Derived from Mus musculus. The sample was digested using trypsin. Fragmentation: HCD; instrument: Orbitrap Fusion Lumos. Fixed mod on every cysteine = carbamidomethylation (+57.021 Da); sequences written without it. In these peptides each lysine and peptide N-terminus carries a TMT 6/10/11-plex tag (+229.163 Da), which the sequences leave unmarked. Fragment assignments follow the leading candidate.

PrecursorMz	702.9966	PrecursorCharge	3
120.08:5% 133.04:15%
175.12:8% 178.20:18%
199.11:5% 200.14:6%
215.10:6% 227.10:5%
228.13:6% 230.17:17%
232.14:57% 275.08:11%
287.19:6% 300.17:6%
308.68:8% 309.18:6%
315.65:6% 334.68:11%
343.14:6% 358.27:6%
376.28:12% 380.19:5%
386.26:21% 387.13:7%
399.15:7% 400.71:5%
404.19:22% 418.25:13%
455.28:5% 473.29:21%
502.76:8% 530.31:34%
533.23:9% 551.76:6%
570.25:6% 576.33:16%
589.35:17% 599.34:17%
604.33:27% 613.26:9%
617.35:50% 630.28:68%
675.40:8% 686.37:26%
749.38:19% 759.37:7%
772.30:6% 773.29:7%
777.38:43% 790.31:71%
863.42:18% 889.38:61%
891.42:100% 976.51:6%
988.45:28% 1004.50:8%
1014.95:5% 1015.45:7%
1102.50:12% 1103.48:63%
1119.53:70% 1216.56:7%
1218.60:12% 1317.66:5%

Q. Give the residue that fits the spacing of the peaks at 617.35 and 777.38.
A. Peak-to-peak difference 160.03; matches cysteine (C) with carbamidomethylation, residue mass 160.03.

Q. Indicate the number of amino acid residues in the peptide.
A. Its length is 18 residues.

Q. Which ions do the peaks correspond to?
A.
175.12 y1 +R
232.14 y2 +G
404.19 y4 +GD
533.23 y5 +E
630.28 y6 +P
315.65 y6^2+
790.31 y7 +C
889.38 y8 +V
988.45 y9 +V
1103.48 y10 +D
1216.56 y11 +I
287.19 b1 +G
386.26 b2 +V
473.29 b3 +S
530.31 b4 +G
617.35 b5 +S
777.38 b6 +C
891.42 b7 +N
1004.50 b8 +I
1119.53 b9 +D
1218.60 b10 +V
1317.66 b11 +V
613.26 y6-17
772.30 y7-18
773.29 y7-17
455.28 b3-18
599.34 b5-18
759.37 b6-18
1102.50 b9-17
358.27 a2
589.35 a5
749.38 a6
863.42 a7
976.51 a8
199.11 internal PE-28
200.14 internal NI-28
215.10 internal DV
227.10 internal PE
228.13 internal NI
275.08 internal CN
387.13 internal CPE
399.15 internal PEGD
133.04 immonium C(cam)
230.17 intact tag

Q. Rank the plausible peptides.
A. GVSGSCNIDVVCPEGDGR 0.99

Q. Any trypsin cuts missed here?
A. Zero missed sites.

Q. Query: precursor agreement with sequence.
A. The error is +0.3 ppm, given a calculated m/z of 702.9964.

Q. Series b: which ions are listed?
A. b1, b2, b3, b4, b5, b6, b7, b8, b9, b10 and b11.